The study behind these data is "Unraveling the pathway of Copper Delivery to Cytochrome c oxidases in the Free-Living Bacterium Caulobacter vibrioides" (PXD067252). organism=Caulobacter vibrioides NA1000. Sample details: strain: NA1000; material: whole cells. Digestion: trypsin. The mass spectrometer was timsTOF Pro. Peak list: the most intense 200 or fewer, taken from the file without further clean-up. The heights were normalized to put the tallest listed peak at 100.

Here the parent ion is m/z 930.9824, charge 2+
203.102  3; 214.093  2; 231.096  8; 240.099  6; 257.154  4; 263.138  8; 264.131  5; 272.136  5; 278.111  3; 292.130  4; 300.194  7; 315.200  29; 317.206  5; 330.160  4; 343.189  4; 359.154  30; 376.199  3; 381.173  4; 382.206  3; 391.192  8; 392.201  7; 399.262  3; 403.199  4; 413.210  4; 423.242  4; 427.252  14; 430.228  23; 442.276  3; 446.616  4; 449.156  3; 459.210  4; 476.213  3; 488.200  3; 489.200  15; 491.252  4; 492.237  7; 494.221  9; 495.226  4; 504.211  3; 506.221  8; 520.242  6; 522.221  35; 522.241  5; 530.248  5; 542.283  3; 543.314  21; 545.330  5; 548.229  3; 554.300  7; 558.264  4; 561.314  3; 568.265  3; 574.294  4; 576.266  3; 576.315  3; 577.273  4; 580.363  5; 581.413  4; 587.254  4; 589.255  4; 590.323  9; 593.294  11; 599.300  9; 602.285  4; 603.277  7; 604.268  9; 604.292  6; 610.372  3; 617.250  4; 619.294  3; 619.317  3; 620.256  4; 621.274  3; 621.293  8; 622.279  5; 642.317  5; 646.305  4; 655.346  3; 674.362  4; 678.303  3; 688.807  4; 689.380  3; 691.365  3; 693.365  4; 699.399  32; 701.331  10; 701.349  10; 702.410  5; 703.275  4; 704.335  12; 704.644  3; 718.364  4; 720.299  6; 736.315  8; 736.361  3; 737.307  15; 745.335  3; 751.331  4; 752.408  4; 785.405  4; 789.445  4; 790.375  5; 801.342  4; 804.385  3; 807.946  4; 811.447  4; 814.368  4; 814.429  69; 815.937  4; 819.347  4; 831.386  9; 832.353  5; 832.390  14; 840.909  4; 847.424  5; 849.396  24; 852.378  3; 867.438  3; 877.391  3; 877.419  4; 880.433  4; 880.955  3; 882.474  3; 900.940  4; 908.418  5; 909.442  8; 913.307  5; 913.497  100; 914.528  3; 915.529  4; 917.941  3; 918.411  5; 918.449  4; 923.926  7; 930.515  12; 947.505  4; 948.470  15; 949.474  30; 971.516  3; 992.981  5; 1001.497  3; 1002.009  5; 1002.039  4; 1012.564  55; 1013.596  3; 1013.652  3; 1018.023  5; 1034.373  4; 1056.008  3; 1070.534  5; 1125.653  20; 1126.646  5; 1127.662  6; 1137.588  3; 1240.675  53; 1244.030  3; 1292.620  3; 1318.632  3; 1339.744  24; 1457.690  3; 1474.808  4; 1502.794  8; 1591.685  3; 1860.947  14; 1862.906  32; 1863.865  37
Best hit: TEQYVDLVVDGVIDPAK, secure
Mods: none; Chemical formula: C83H133N19O29; Calculated mass: 1859.9517 Da; Precursor mass error: -0.8 ppm; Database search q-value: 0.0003; Observed mass: 1859.950 Da; Residues whose order the peaks leave open: T1-E2, G11-V12, P15-K17
Matched peaks: a2+ 203.10, b2+ 231.10, int YV 263.14, int QY 292.13, y3+ 315.20, b3+ 359.15, y4-NH3+ 413.21, int VDLV 427.25, y4+ 430.23, int YVDL 491.25, a4+ 494.22, a4+ isotope 495.23, b4-H2O+ 504.21, int QYVD 506.22, int EQYV 520.24, b4+ 522.22, y5+ 543.31, a5+ 593.29, b5-H2O+ 603.28, b5-NH3+ 604.27, b5+ 621.29, y7+ 699.40, b6+ 736.32, y8+ 814.43, y15++ 815.94, b7-H2O+ 831.39, b7+ 849.40, y9+ 913.50, b8+ 948.47, y10+ 1012.56, y11+ 1125.65, y12+ 1240.68, b12+ 1318.63, y13+ 1339.74, y14+ 1502.79, precursor+ 1860.95